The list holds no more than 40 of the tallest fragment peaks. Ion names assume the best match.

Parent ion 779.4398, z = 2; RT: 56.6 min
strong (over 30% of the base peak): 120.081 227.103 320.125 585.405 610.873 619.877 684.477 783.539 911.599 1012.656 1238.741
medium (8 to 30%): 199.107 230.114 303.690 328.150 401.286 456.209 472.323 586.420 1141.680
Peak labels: 120.081 imm. F, 199.107 internal PE-CO, 227.103 internal PE, 230.114 internal TQ, 320.125 b3, 328.150 internal PET, 401.286 y3, 456.209 internal PETQ, 472.323 y4, 585.405 y5, 610.873 y11-H2O++, 619.877 y11++, 684.477 y6, 783.539 y7, 911.599 y8, 1012.656 y9, 1141.680 y10, 1238.741 y11
Proposed peptides:
  FGDPETQVVLALLR [0.99]
Elemental formula: C71H116N18O21 | Precursor error: +5.6 ppm | Explained intensity: 96% | Bond coverage: 9 of 13 | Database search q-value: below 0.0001 | Source protein: Phosphoribosylamine--glycine ligase (purD, A0A9R0P7T9) | Taxon: Amycolatopsis mediterranei | Order taken from the database: F1-D3, L12-R14

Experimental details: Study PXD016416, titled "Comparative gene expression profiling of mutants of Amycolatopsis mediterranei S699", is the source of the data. The biological source of the sample is Amycolatopsis mediterranei S699. Sample details: material: cells. Proteins were cut into peptides with trypsin. MS instrument: Q Exactive.